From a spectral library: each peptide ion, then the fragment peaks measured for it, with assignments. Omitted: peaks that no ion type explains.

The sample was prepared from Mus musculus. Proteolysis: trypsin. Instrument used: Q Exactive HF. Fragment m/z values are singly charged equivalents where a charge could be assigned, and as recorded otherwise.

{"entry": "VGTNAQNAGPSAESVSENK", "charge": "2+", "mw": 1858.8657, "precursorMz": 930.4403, "data": {"261.16": [5, "y2"], "344.16": [5, "int GTNA"], "443.22": [9, "b5"], "477.23": [25, "y4"], "554.26": [9, "b6-NH3"], "663.33": [12, "y6"], "738.35": [6, "b8-H2O"], "739.34": [10, "b8-NH3"], "756.36": [5, "b8"], "792.38": [10, "y7"], "1047.50": [34, "y10"], "1086.51": [4, "y11-H2O"], "1104.52": [100, "y11"], "1175.55": [30, "y12"], "1417.66": [11, "y14"], "1488.69": [5, "y15"]}}
Assignment confidence: 99%

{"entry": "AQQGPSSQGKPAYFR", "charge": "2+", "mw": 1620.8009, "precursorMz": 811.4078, "data": {"175.12": [4, "y1"], "183.08": [2, "b2-NH3"], "200.10": [8, "b2"], "322.19": [2, "y2"], "485.25": [2, "y3"], "653.34": [31, "y5"], "702.85": [3, "y13-H2O 2+"], "802.89": [2, "parent-NH3 2+"], "838.46": [9, "y7"], "966.52": [2, "y8"], "1053.55": [2, "y9"], "1237.63": [22, "y11"], "1294.66": [37, "y12"], "1405.69": [24, "y13-NH3"], "1422.71": [14, "y13"], "1621.81": [100, "parent"]}}
Assignment confidence: 99%

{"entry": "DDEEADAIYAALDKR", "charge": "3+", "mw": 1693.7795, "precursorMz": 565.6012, "data": {"157.13": [2, "int AI-CO"], "159.08": [5, "int AD-CO"], "175.12": [12, "y1"], "185.13": [2, "int AI"], "187.07": [6, "int AD"], "203.07": [22, "a2"], "207.11": [1, "int YA-CO"], "213.05": [2, "b2-H2O"], "217.08": [1, "int DE-CO"], "231.06": [32, "b2"], "231.10": [2, "int EE-CO"], "235.11": [2, "int YA"], "241.08": [7, "int EE-H2O"], "245.08": [6, "int DE"], "258.11": [13, "int ADA"], "259.09": [5, "int EE"], "303.21": [40, "y2"], "342.09": [5, "b3-H2O"], "360.10": [9, "b3"], "371.19": [4, "int ADAI"], "387.15": [7, "int EADA"], "401.21": [1, "y3-NH3"], "418.24": [4, "y3"], "475.28": [5, "y8 2+"], "475.78": [6, "y8 2+ iso1"], "531.33": [5, "y4"], "602.36": [22, "y5"], "673.40": [48, "y6"], "723.87": [3, "y13-H2O 2+"], "724.35": [7, "y13-NH3 2+"], "819.43": [2, "y7-NH3"], "836.46": [100, "y7"], "949.55": [16, "y8"], "1020.58": [16, "y9"], "1135.61": [19, "y10"], "1206.65": [30, "y11"], "1317.68": [4, "y12-H2O"], "1335.69": [8, "y12"], "1464.73": [7, "y13"]}}
Assignment confidence: 99%

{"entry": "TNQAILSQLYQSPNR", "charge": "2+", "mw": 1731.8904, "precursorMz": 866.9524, "data": {"175.12": [2, "y1"], "200.10": [6, "int QA"], "216.10": [8, "b2"], "243.11": [4, "int NQ"], "313.19": [6, "int QAI"], "314.15": [2, "int NQA"], "327.13": [3, "b3-NH3"], "344.16": [21, "b3"], "369.19": [2, "y3-NH3"], "386.22": [12, "y3"], "397.18": [3, "b4-H2O"], "398.17": [10, "b4-NH3"], "415.19": [42, "b4"], "456.22": [2, "y4-NH3"], "473.25": [30, "y4"], "500.28": [4, "a5"], "510.27": [3, "b5-H2O"], "511.25": [4, "b5-NH3"], "528.28": [18, "b5"], "601.30": [13, "y5"], "623.35": [2, "b6-H2O"], "641.36": [4, "b6"], "764.37": [33, "y6"], "877.45": [21, "y7"], "952.51": [2, "b9-NH3"], "969.54": [2, "b9"], "1005.51": [16, "y8"], "1092.54": [82, "y9"], "1188.60": [2, "y10-NH3"], "1205.63": [100, "y10"], "1318.71": [47, "y11"], "1389.74": [26, "y12"]}}
Assignment confidence: 99%